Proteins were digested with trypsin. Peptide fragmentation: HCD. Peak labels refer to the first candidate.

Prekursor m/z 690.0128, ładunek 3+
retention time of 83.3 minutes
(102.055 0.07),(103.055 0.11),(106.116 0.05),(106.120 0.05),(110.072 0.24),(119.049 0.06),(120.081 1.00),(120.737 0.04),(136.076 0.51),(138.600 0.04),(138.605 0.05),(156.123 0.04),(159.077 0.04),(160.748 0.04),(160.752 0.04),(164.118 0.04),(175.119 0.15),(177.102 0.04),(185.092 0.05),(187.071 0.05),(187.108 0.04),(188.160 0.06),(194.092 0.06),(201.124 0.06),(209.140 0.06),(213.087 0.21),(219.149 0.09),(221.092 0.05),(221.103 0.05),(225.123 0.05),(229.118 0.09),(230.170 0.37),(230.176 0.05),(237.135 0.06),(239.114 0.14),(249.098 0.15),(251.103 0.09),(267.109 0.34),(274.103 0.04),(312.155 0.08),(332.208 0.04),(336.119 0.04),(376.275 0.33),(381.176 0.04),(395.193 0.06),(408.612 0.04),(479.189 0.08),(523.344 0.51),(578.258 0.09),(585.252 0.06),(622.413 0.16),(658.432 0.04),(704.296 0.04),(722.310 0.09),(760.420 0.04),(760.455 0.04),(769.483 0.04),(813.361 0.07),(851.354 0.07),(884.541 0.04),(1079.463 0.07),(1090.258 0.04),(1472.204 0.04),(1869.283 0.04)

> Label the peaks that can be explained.
E immonium	102.06
H immonium	110.07
F immonium	120.08
Y immonium	136.08
internal GE-CO	159.08
internal PD-CO	185.09
internal GE	187.07
internal VS	187.11
internal LD-CO	201.12
internal PD	213.09
internal YG	221.09
internal LD	229.12
cleaved tag	230.17
a2	239.11
b2-H2O	249.10
b2	267.11
internal SGE	274.10
internal PDV	312.16
internal DYG	336.12
y1	376.28
b4	479.19
y2	523.34
b5	578.26
internal PDVSGE	585.25
y3	622.41
b7-H2O	704.30
b7	722.31
y4	769.48
b8	851.35
b10	1079.46

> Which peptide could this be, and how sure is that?
HEPDVSGELDYGFVFK(+229.16) - 0.99

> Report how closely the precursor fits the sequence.
Calc. m/z 690.0123, error +0.7 ppm.

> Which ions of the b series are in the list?
b2, b4, b5, b7, b8 and b10.

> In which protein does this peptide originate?
Putative hydroxypyruvate isomerase (Gip, P36951), residues 214 to 229.

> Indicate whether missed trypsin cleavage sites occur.
None present.